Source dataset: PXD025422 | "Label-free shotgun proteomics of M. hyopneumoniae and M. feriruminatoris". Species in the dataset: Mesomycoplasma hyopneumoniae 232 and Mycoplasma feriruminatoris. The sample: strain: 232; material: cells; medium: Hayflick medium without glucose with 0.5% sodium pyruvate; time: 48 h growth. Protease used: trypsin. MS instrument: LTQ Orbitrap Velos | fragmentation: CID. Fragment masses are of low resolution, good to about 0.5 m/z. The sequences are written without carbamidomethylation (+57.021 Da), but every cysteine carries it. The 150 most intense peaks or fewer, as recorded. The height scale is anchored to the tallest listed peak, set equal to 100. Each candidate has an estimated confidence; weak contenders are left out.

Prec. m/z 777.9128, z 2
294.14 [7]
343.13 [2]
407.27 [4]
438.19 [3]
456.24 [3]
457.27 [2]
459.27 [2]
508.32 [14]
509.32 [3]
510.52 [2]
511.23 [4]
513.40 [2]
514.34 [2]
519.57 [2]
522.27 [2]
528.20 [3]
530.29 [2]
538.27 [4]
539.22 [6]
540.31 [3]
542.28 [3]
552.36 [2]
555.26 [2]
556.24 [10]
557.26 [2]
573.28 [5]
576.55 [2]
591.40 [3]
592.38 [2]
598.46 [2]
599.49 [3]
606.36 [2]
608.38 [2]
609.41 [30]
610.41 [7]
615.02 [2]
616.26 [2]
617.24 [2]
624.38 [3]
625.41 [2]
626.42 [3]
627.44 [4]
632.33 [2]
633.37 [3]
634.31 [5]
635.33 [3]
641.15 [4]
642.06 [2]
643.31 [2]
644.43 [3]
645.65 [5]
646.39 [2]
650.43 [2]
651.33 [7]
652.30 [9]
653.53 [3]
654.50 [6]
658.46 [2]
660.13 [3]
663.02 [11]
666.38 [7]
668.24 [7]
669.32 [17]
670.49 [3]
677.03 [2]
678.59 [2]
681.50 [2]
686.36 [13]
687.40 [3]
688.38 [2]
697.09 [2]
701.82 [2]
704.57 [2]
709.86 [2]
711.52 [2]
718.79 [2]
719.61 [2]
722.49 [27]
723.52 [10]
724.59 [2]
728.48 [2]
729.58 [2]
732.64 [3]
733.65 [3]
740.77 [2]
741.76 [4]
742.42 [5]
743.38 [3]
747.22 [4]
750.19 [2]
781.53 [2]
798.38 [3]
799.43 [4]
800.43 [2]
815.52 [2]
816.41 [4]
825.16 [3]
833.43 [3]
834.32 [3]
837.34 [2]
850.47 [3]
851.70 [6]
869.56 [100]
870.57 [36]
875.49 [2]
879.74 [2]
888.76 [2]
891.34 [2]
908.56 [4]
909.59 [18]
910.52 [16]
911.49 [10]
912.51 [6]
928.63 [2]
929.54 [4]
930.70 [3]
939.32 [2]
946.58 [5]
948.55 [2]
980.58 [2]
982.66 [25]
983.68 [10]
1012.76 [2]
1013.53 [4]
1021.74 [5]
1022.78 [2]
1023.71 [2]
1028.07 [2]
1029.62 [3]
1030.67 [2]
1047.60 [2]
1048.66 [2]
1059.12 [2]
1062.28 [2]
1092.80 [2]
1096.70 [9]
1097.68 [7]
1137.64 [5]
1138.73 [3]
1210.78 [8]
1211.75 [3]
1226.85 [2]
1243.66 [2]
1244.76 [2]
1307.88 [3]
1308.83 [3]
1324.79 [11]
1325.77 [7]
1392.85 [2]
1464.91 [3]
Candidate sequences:
- TENNNIFLTTIFK (prob. 99%)
Modified residues: none
Molecular formula: C71H111N17O22
Calculated monoisotopic mass: 1553.8090 Da
Error: +1.3 ppm
Backbone bonds with an ion: 10 of 12
Precursor neutral mass: 1553.811 Da
Residues whose order the peaks leave open: T1-E2, F12-K13
Assignments: 294.14 y2; 407.27 y3; 508.32 y4; 609.41 y5; 722.49 y6; 869.56 y7; 982.66 y8; 1096.70 y9; 1210.78 y10; 1324.79 y11; 663.02 y11++; 459.27 b4; 573.28 b5; 686.36 b6; 833.43 b7; 946.58 b8; 1047.60 b9; 591.40 y5-H2O; 704.57 y6-H2O; 556.24 b5-NH3; 669.32 b6-NH3; 816.41 b7-NH3; 929.54 b8-NH3; 1029.62 b9-H2O; 1244.76 b11-NH3; 509.32 y4 iso1; 557.26 b5-NH3 iso1; 610.41 y5 iso1; 670.49 b6-NH3 iso1; 687.40 b6 iso1; 723.52 y6 iso1; 870.57 y7 iso1; 930.70 b8-NH3 iso1; 983.68 y8 iso1; 1030.67 b9-H2O iso1; 1048.66 b9 iso1; 1097.68 y9 iso1; 1211.75 y10 iso1; 1325.77 y11 iso1